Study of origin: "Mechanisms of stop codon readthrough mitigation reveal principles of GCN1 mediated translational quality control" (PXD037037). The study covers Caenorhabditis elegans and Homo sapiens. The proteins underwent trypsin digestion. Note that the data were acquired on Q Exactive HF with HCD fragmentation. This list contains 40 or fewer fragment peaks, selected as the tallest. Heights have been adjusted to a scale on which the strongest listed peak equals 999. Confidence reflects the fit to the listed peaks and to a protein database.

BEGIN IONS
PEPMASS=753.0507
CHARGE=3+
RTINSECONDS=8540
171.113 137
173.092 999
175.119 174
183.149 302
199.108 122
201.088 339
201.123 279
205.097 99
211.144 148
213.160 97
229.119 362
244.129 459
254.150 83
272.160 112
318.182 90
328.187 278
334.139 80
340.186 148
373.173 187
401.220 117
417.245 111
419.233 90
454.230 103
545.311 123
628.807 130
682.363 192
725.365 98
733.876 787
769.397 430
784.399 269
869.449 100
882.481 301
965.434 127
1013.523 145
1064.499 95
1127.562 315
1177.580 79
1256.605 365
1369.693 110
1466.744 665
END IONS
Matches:
#1 TAAEFGLTPIENMLSHQLER 0.99
Mods: none
Error: +4.2 ppm
From protein: Peptidase M24 domain-containing protein (CELE_W08E12.7, Q9N5B3)
Taxon: Caenorhabditis elegans
Precursor neutral mass: 2256.130 Da
Residues whose order the peaks leave open: T1-A2, G6-L7, L18-E19
Labelled peaks:
  171.113 internal GL
  173.092 b2
  175.119 y1
  183.149 internal PI-28
  199.108 internal TP
  201.088 internal AE
  201.123 internal LS
  205.097 internal FG
  211.144 internal PI
  244.129 b3
  254.150 internal GLT-18
  272.160 internal GLT
  318.182 internal FGL
  334.139 internal EFG
  340.186 internal PIE
  373.173 b4
  417.245 y3
  419.233 internal FGLT
  454.230 internal PIEN
  545.311 y4
  628.807 y10(2+)
  682.363 y5
  725.365 y12-17(2+)
  733.876 y12(2+)
  769.397 y6
  784.399 y13(2+)
  869.449 y15(2+)
  882.481 y7
  1013.523 y8
  1127.562 y9
  1256.605 y10
  1369.693 y11
  1466.744 y12